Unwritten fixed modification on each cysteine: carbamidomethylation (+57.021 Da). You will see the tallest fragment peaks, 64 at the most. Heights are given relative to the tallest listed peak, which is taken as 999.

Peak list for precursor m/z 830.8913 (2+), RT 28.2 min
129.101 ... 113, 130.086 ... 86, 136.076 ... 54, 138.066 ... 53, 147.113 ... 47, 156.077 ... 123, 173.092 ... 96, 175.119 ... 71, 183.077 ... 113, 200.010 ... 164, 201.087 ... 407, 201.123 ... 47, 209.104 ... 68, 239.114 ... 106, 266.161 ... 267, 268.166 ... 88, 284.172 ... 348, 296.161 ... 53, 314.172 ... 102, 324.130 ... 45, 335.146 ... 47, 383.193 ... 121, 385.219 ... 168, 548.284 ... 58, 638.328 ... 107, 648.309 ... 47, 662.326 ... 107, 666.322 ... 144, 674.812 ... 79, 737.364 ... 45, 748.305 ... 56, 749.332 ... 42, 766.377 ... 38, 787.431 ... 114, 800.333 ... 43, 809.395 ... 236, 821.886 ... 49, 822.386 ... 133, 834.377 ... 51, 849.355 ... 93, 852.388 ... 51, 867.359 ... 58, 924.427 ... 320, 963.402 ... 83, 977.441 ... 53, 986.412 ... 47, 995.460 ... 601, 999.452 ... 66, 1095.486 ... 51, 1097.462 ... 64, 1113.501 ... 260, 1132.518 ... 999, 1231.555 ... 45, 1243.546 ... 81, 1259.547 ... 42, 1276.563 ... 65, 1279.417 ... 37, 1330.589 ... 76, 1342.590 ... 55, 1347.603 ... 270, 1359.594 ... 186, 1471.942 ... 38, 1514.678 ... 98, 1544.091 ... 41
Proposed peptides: {"EAISQHADFNYTHK": "almost certain, 99%"}
Modified residues: none
Chemical formula: C73H105N21O24
Theoretical neutral mass: 1659.7641 Da
Protein match: Elongation factor G (fusA, A0A0B7GY56)
Location: 481-494
Neutral mass: 1659.768 Da
Fragment ions:
129.101 ... 113 <y1-18>, 130.086 ... 86 <y1-17>, 136.076 ... 54 <immonium Y>, 138.066 ... 53 <?>, 147.113 ... 47 <y1>, 156.077 ... 123 <?>, 173.092 ... 96 <a2>, 175.119 ... 71 <?>, 183.077 ... 113 <b2-18>, 200.010 ... 164 <?>, 201.087 ... 407 <b2>, 201.123 ... 47 <internal IS>, 209.104 ... 68 <internal HA>, 239.114 ... 106 <internal TH>, 266.161 ... 267 <y2-18>, 268.166 ... 88 <?>, 284.172 ... 348 <y2>, 296.161 ... 53 <b3-18>, 314.172 ... 102 <b3>, 324.130 ... 45 <internal HAD>, 335.146 ... 47 <?>, 383.193 ... 121 <b4-18>, 385.219 ... 168 <y3>, 548.284 ... 58 <y4>, 638.328 ... 107 <a6>, 648.309 ... 47 <b6-18>, 662.326 ... 107 <y5>, 666.322 ... 144 <b6>, 674.812 ... 79 <?>, 737.364 ... 45 <b7>, 748.305 ... 56 <?>, 749.332 ... 42 <b13-17^2>, 766.377 ... 38 <y13^2>, 787.431 ... 114 <?>, 800.333 ... 43 <?>, 809.395 ... 236 <y6>, 821.886 ... 49 <precursor-18^2>, 822.386 ... 133 <precursor-17^2>, 834.377 ... 51 <b8-18>, 849.355 ... 93 <?>, 852.388 ... 51 <b8>, 867.359 ... 58 <?>, 924.427 ... 320 <y7>, 963.402 ... 83 <?>, 977.441 ... 53 <y8-18>, 986.412 ... 47 <?>, 995.460 ... 601 <y8>, 999.452 ... 66 <b9>, 1095.486 ... 51 <b10-18>, 1097.462 ... 64 <?>, 1113.501 ... 260 <b10>, 1132.518 ... 999 <y9>, 1231.555 ... 45 <?>, 1243.546 ... 81 <y10-17>, 1259.547 ... 42 <b11-17>, 1276.563 ... 65 <b11>, 1279.417 ... 37 <?>, 1330.589 ... 76 <y11-17>, 1342.590 ... 55 <?>, 1347.603 ... 270 <y11>, 1359.594 ... 186 <b12-18>, 1471.942 ... 38 <?>, 1514.678 ... 98 <b13>, 1544.091 ... 41 <?>

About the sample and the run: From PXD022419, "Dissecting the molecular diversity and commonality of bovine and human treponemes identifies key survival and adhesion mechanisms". Sample details: organism: Treponema phagedenis; material: cell pellet. For digestion, trypsin was used. Acquired on Q Exactive.